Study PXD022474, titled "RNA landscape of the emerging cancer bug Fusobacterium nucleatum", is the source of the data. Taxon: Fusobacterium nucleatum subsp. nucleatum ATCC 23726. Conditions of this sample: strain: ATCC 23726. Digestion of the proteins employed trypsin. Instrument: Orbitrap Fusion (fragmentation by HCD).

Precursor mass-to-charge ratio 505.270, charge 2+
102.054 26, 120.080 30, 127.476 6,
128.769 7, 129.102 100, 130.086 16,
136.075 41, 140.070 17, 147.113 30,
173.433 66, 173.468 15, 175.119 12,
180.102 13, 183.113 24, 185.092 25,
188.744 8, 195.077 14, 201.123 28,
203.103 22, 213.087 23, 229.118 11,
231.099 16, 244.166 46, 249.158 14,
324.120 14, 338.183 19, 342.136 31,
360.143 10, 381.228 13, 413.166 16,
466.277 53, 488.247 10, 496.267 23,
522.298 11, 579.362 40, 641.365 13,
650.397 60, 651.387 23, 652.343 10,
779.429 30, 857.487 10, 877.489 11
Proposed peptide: ETEAIYRK
Posterior probability: 99%
Calculated monoisotopic mass: 1008.5240 Da; Intensity explained: 53%; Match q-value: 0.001; From protein: Lon protease (lon, Q8RHK0); Protein positions: 120-127; Residues whose order the peaks leave open: E1-T2, Y6-R7
What each peak is: 129.10: y1-H2O, 650.40: y5, 466.28: y3, 136.08: Y immonium, 579.36: y4, 342.14: b3-H2O, 147.11: y1, 779.43: y6, 102.05: a1, 496.27: prec-H2O^2, 213.09: b2-H2O, 203.10: a2, 231.10: b2, 413.17: b4-H2O, 130.09: y1-NH3, 360.14: b3